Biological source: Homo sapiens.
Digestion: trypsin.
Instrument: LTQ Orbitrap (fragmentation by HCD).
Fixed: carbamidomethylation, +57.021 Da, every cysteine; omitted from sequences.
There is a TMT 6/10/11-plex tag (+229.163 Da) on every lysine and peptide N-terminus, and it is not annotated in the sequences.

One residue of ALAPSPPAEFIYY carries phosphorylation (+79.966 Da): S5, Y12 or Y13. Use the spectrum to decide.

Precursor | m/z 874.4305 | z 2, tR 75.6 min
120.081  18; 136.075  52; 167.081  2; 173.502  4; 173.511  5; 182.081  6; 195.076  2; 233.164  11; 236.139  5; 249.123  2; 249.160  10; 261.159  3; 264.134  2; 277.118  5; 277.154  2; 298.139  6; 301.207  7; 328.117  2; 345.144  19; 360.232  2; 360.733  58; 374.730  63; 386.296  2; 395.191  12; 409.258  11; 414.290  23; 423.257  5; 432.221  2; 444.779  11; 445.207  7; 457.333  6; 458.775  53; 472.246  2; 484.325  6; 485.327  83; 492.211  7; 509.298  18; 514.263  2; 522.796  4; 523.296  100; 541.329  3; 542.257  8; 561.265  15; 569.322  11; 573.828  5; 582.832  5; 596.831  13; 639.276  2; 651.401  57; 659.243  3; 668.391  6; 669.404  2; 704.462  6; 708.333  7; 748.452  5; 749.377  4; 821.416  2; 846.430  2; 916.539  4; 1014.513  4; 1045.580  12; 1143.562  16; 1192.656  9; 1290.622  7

It sits on S5: ALAPS(ph)PPAEFIYY. A fit to y2 at 345.144, b9 at 1143.562 and b10 at 1290.622 is obtained with S5 and not with Y12. y2 at 345.144, b9 at 1143.562 and b10 at 1290.622 can be explained by S5 but not by Y13.

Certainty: 99%
Annotation: 182.08 y1, 345.14 y2, 301.21 b1, 414.29 b2, 485.33 b3, 749.38 b5, 846.43 b6, 1014.51 b8, 1143.56 b9, 1290.62 b10, 651.40 b5-H3PO4, 748.45 b6-H3PO4, 916.54 b8-H3PO4, 1045.58 b9-H3PO4, 1192.66 b10-H3PO4, 386.30 a2, 457.33 a3, 298.14 PAE internal, 395.19 PPAE internal, 445.21 PAEF internal, 542.26 PPAEF internal, 659.24 PS(ph)PPAE internal, 120.08 imm(F), 136.08 imm(Y)